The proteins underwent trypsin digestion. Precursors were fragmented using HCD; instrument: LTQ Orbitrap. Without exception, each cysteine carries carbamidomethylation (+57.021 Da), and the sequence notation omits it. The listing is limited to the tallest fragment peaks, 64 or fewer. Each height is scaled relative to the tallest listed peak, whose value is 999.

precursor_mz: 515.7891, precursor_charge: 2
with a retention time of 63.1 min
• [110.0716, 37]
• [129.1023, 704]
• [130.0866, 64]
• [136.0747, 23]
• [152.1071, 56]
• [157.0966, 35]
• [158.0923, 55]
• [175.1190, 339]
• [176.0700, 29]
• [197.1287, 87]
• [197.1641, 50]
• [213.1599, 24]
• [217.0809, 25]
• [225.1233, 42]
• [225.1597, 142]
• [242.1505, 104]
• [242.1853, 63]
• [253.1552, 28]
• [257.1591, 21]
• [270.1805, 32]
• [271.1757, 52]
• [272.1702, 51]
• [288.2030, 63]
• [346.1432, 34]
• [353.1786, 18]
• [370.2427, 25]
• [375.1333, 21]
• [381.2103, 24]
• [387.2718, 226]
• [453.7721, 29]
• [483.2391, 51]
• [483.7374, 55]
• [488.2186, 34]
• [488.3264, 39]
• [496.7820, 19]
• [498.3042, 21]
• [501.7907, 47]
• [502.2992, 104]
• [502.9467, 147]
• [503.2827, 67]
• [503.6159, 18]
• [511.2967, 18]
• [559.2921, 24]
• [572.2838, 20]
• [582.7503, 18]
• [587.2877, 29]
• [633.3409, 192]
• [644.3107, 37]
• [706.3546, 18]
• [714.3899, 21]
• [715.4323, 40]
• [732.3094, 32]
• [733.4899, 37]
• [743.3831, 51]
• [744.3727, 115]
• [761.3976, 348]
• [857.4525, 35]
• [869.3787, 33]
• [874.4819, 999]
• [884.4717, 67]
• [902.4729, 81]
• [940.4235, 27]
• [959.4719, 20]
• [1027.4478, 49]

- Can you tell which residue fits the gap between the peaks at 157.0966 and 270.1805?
  The spacing comes out at 113.0839. That corresponds to leucine or isoleucine (L/I), residue mass 113.0841.

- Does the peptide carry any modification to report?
  Yes, the peptide has dimethylation on the N-terminus.

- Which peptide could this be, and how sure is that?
  #1 (me2)-QLQMDVIR	90%

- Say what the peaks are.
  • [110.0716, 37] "?"
• [129.1023, 704] "a1"
• [130.0866, 64] "?"
• [136.0747, 23] "?"
• [152.1071, 56] "?"
• [157.0966, 35] "b1"
• [158.0923, 55] "y1-NH3"
• [175.1190, 339] "y1"
• [176.0700, 29] "?"
• [197.1287, 87] "?"
• [197.1641, 50] "?"
• [213.1599, 24] "int VI"
• [217.0809, 25] "?"
• [225.1233, 42] "?"
• [225.1597, 142] "?"
• [242.1505, 104] "int LQ"
• [242.1853, 63] "a2"
• [253.1552, 28] "b2-NH3"
• [257.1591, 21] "?"
• [270.1805, 32] "b2"
• [271.1757, 52] "y2-NH3"
• [272.1702, 51] "?"
• [288.2030, 63] "y2"
• [346.1432, 34] "int MDV"
• [353.1786, 18] "?"
• [370.2427, 25] "a3"
• [375.1333, 21] "int QMD"
• [381.2103, 24] "b3-NH3"
• [387.2718, 226] "y3"
• [453.7721, 29] "?"
• [483.2391, 51] "?"
• [483.7374, 55] "?"
• [488.2186, 34] "int LQMD"
• [488.3264, 39] "?"
• [496.7820, 19] "?"
• [498.3042, 21] "?"
• [501.7907, 47] "?"
• [502.2992, 104] "y4"
• [502.9467, 147] "?"
• [503.2827, 67] "?"
• [503.6159, 18] "?"
• [511.2967, 18] "?"
• [559.2921, 24] "?"
• [572.2838, 20] "?"
• [582.7503, 18] "?"
• [587.2877, 29] "?"
• [633.3409, 192] "y5"
• [644.3107, 37] "b5"
• [706.3546, 18] "?"
• [714.3899, 21] "?"
• [715.4323, 40] "?"
• [732.3094, 32] "?"
• [733.4899, 37] "?"
• [743.3831, 51] "b6"
• [744.3727, 115] "y6-NH3"
• [761.3976, 348] "y6"
• [857.4525, 35] "y7-NH3"
• [869.3787, 33] "?"
• [874.4819, 999] "y7"
• [884.4717, 67] "?"
• [902.4729, 81] "?"
• [940.4235, 27] "?"
• [959.4719, 20] "?"
• [1027.4478, 49] "?"

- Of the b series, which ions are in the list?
  b1, b2, b5 and b6.

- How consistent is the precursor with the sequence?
  That is an error of -0.4 ppm, since the calculated m/z is 515.7893.

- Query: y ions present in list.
  y1, y2, y3, y4, y5, y6 and y7.

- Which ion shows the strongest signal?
  The identity of the m/z 874.4819 peak is y7: the last 7 residues (LQMDVIR), charge 1+.